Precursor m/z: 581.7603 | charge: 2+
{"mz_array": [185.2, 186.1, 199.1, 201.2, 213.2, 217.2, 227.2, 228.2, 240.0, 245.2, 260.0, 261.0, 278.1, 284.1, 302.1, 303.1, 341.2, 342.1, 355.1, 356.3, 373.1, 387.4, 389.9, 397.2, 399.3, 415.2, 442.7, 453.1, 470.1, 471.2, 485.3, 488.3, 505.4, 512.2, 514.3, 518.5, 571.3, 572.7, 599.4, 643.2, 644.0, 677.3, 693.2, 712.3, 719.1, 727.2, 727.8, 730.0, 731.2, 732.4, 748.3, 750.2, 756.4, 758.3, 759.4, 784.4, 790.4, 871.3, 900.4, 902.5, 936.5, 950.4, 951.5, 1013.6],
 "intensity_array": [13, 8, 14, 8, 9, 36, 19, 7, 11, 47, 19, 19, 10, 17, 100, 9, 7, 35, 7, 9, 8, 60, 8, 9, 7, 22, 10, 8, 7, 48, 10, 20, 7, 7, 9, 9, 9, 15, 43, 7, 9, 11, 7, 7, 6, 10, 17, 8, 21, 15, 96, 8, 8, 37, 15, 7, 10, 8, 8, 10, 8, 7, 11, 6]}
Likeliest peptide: IMGIPEDEQM
Certainty: high, 99%
Mods: none
Chemical formula: C48H79N11O18S2
Theoretical neutral mass: 1161.5046 Da
Backbone bonds with an ion: 7 of 9
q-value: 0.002
Precursor neutral mass: 1161.506 Da
Cleavage: one end was not made by the enzyme
Residues whose order the peaks leave open: I1-M2, E6-D7
Peak identities: {"b3": 302.1, "y6": 748.3, "b2": 245.2, "a2": 217.2, "b4": 415.2, "y6-17": 731.2, "y2-17": 261.0, "b2-18": 227.2, "b3-18": 284.1, "parent-18(2+)": 572.7, "y2": 278.1, "b4-18": 397.2, "y8-18": 900.4, "b7": 756.4, "b5": 512.2, "b9": 1013.6}

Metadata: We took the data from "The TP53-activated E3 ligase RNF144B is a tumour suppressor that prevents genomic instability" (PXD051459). The sample was taken from Mus musculus. The sample: material: oncogene-expressing (E1A, HRas G12V) mouse embryonic fibroblasts; genotype: Rnf144b knockdown (shRNA); medium: DMEM with 10% FBS. Proteins were digested with trypsin. Peptides were fragmented with HCD and the spectra were recorded on Orbitrap Eclipse. Fragment tolerance: 0.5 m/z.